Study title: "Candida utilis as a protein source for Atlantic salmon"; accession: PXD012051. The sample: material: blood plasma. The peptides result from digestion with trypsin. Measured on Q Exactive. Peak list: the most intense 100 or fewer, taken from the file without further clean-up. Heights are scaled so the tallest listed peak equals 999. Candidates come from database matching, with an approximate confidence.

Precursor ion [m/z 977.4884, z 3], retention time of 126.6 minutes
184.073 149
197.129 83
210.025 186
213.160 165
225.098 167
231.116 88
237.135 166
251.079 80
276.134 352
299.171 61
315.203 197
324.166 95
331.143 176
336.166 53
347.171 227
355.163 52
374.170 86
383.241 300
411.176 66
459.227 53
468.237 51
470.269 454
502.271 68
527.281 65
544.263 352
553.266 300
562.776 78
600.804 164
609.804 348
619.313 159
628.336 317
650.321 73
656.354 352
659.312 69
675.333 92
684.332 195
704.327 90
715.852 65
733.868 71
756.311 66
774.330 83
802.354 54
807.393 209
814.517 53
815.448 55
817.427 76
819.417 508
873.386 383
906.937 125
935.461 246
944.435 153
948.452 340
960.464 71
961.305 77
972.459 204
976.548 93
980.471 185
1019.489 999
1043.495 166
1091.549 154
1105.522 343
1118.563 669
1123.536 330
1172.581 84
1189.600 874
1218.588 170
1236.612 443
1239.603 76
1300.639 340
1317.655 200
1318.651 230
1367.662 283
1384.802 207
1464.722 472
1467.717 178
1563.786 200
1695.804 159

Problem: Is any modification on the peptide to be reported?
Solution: Modifications to report: none.

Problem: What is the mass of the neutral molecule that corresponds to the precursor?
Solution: 2929.443 Da, obtained as 3 × (m/z − 1.00728).

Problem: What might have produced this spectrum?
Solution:
* KVGGGYGSTQSTIMVFQAVAEYWSHVK	99%

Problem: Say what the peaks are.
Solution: 225.10 [int SH], 231.12 [int MV], 237.14 [int HV], 276.13 [int FQ], 299.17 [int QAV], 324.17 [int SHV], 347.17 [int FQA], 383.24 [y3], 411.18 [int WSH], 459.23 [b10-H2O^2], 468.24 [b10^2], 470.27 [y4], 553.27 [b12-H2O^2], 609.80 [b13-H2O^2], 619.31 [b7], 650.32 [y11-H2O^2], 656.35 [y5], 675.33 [b14-H2O^2], 684.33 [b14^2], 733.87 [b15^2], 807.39 [b9], 819.42 [y6], 906.94 [b18^2], 935.46 [b10], 948.45 [y7], 1019.49 [y8], 1105.52 [b12-H2O], 1118.56 [y9], 1123.54 [b12], 1172.58 [y10-NH3], 1189.60 [y10], 1218.59 [b13-H2O], 1236.61 [b13], 1300.64 [y11-NH3], 1317.66 [y11], 1318.65 [y11+i], 1367.66 [b14], 1464.72 [y12], 1563.79 [y13]

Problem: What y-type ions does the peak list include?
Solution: y3, y4, y5, y6, y7, y8, y9, y10, y11, y12 and y13.